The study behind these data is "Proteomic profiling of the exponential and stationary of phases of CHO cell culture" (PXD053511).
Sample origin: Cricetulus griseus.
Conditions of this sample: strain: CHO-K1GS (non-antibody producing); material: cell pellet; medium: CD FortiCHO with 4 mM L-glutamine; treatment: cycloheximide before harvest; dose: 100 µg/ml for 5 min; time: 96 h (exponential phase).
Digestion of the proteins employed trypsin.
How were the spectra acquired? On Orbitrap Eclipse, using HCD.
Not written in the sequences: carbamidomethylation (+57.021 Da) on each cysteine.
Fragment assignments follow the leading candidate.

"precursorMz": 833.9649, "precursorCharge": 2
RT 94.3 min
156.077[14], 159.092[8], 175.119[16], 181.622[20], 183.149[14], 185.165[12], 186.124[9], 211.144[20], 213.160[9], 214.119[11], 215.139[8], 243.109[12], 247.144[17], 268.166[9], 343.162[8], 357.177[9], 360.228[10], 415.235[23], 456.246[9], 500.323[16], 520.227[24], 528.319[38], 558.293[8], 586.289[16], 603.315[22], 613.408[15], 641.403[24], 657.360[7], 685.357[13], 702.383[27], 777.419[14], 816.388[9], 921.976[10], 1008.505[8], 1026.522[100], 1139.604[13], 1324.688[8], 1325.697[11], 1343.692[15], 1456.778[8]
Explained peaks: 156.077 is y1+ +H, 243.109 is y2+ +S, 816.388 is y8+, 1026.522 is y10+ +PL, 1139.604 is y11+ +I, 1343.692 is y13+ +GF, 1456.778 is y14+ +I, 777.419 is y15++ +P, 211.144 is b2+ +IP, 528.319 is b5+ +IGF, 641.403 is b6+ +I, 1008.505 is y10-H2O+, 183.149 is a2+, 500.323 is a5+, 613.408 is a6+, 268.166 is internal PIG, 415.235 is internal PIGF
Sequences that fit:
  IPIGFIPLGQTSSLSH	confident
Chemical formula: C77H123N19O22 | Error: +3.7 ppm | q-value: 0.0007 | Protein: Acylglycerol kinase, mitochondrial (Agk, G3HGK7) | Protein positions: 147-162 | Protein's organism: Cricetulus griseus | Specificity: one end was not made by the enzyme | Residues the ladder does not order: G4-F5, P7-L8, G9-L14